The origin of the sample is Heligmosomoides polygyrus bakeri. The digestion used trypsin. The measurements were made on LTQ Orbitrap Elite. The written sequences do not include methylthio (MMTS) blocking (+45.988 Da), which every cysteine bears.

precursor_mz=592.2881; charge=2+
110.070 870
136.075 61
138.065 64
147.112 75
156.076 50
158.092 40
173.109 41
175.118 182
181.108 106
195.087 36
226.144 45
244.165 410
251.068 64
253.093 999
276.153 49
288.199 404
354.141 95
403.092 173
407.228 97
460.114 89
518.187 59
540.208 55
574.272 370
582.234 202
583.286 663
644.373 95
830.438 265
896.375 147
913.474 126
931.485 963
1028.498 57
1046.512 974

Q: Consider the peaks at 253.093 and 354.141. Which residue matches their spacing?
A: A residue mass of 101.048, that of threonine (T), matches the observed gap of 101.048.

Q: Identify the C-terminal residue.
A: Arginine (R).

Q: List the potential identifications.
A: HDTGEQVEIR - high, 99%

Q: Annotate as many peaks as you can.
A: 253.093 is b2 | 1046.512 is y9 | 931.485 is y8 | 110.070 is imm(H) | 583.286 is precursor-18^2 | 830.438 is y7 | 175.118 is y1 | 896.375 is b8 | 913.474 is y8-18 | 354.141 is b3 | 644.373 is y5 | 1028.498 is y9-18 | 540.208 is b5 | 158.092 is y1-17

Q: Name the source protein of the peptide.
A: Histidine rich calcium binding protein (HPBE_LOCUS11684, A0A3P7ZGP0), residues 451 to 460.

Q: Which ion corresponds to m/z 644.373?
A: Ion: y5. m/z: 644.373. Corresponds to the last 5 residues (QVEIR), charge 1+.